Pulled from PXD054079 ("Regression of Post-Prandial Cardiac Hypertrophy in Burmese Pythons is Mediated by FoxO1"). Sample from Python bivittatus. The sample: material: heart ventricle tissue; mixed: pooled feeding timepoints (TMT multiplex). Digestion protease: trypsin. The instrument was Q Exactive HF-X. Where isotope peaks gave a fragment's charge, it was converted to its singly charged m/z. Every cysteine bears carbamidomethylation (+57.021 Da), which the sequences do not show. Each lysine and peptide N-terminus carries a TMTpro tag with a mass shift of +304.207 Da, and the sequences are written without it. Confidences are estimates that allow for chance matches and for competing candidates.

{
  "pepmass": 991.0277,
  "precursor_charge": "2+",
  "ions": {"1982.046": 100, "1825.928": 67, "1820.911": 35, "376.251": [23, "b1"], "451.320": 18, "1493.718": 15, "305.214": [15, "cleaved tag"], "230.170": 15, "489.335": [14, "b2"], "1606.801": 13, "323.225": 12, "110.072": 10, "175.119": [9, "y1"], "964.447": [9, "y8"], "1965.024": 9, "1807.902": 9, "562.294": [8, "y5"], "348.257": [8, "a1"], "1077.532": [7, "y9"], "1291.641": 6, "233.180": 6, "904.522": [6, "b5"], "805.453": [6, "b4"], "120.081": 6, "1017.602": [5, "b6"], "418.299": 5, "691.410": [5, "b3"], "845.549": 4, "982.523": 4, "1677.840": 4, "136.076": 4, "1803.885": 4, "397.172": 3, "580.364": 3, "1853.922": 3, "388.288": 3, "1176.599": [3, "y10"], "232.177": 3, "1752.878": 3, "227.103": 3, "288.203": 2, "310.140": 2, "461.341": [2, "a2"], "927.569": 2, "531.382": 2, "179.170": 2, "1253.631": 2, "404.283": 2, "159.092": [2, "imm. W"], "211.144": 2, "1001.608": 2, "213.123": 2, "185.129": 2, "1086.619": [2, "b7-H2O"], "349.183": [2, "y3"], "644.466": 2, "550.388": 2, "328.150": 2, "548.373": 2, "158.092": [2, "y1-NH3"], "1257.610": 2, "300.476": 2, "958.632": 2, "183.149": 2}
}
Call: AIW(+15.99)NVISWENVSSR, 90%
Chemical formula: C83[13C]7H138N22[15N]2O26
Calculated mass: 1980.0390 Da
Mass error: +0.9 ppm
Order not shown by the fragments: S7-E9, N10-V11